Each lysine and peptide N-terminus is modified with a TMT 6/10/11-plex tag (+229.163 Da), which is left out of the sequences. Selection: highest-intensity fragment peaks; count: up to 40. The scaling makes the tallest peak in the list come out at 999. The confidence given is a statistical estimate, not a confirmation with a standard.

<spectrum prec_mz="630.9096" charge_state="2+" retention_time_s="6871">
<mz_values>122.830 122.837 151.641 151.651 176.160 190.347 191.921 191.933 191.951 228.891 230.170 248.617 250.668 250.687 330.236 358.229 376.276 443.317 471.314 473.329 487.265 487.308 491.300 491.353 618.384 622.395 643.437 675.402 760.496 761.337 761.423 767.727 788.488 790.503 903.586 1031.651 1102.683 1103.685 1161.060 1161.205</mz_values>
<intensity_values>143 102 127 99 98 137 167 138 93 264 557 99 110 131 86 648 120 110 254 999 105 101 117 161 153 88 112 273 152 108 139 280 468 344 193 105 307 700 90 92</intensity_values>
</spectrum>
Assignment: QIFGLPK (99%)
PTMs: only the fixed ones; Formula: C55[13C]8H103N11[15N]2O13; Mass error: +3.1 ppm; Explained intensity: 53%; Source protein: site-specific DNA-methyltransferase (adenine-specific) (E6L36_04915, A0AB74IBE6); Residues: 610-616; Organism: Lacticaseibacillus rhamnosus; Residues the ladder does not order: none
Annotation: 230.170 (intact tag); 330.236 (a1); 358.229 (b1); 376.276 (y1); 443.317 (a2); 471.314 (b2); 473.329 (y2); 618.384 (b3); 622.395 (prec-NH3²⁺); 643.437 (y4); 675.402 (b4); 760.496 (a5); 788.488 (b5); 790.503 (y5); 903.586 (y6)

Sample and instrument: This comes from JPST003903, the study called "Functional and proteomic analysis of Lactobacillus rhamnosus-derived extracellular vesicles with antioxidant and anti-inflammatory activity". The material is from Lacticaseibacillus rhamnosus. Sample details: strain: BS-Pro-8 (KCTC 15876BP); material: bacterial vesicles (extracellular vesicles and cell-derived vesicles, pooled); method: TMT 6-plex, nano-LC C18, Orbitrap Exploris 480; tmt channels: extracellular vesicles and cell-derived vesicles. Peptides were generated by digestion with trypsin. Which fragmentation method? HCD.